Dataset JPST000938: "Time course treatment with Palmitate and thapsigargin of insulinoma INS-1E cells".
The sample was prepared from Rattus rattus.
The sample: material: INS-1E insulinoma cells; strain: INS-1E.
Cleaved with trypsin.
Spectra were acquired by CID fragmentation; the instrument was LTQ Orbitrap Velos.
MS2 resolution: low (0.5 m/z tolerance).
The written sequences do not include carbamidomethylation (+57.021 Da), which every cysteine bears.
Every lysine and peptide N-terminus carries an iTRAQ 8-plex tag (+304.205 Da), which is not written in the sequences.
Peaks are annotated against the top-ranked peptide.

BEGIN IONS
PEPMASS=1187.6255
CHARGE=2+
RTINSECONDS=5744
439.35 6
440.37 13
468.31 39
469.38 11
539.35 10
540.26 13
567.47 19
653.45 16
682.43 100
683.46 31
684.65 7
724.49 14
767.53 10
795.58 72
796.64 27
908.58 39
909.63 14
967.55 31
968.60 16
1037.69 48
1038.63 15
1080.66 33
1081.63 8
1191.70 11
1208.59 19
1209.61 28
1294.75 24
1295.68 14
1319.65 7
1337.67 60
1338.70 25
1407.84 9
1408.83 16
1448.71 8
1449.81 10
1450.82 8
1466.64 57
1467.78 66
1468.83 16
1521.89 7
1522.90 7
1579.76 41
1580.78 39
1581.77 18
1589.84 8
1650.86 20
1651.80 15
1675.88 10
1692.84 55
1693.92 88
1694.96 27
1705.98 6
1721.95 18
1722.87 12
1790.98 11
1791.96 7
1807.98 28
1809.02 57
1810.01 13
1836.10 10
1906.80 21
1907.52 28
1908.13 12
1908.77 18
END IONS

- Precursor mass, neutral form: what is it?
  2373.236 Da, calculated as (m/z − 1.00728) × 2.

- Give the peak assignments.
  439.35  y(3) +TYR
540.26  y(4) +T
653.45  y(5) +L
724.49  y(6) +A
967.55  y(8) +NE
1080.66  y(9) +L
1208.59  y(10) +Q
1337.67  y(11) +E
1466.64  y(12) +E
1579.76  y(13) +I
1692.84  y(14) +L
1807.98  y(15) +D
468.31  b(1) +Y
567.47  b(2) +V
682.43  b(3) +D
795.58  b(4) +L
908.58  b(5) +I
1037.69  b(6) +E
1294.75  b(8) +EQ
1407.84  b(9) +L
1521.89  b(10) +N
1650.86  b(11) +E
1721.95  b(12) +A
1191.70  y(10)-17
1319.65  y(11)-18
1448.71  y(12)-18
1449.81  y(12)-17
1675.88  y(14)-17
1790.98  y(15)-17
440.37  a(1)
539.35  a(2)
767.53  a(4)
469.38  b(1) isotope
683.46  b(3) isotope
796.64  b(4) isotope
909.63  b(5) isotope
968.60  y(8) isotope
1038.63  b(6) isotope
1081.63  y(9) isotope
1295.68  b(8) isotope
1338.70  y(11) isotope
1450.82  y(12)-17 isotope
1522.90  b(10) isotope
1580.78  y(13) isotope
1651.80  b(11) isotope
1722.87  b(12) isotope
1791.96  y(15)-17 isotope

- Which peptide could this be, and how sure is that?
  YVDLIEEQLNEALTTYR
Match confidence: 99%

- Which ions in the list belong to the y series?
  y3, y4, y5, y6, y8, y9, y10, y11, y12, y13, y14 and y15.

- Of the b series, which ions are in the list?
  b1, b2, b3, b4, b5, b6, b8, b9, b10, b11 and b12.

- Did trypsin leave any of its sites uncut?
  No missed sites.

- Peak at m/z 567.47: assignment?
  m/z: 567.47 | Ion: b(2) | Description: the first 2 residues (YV), charge 1+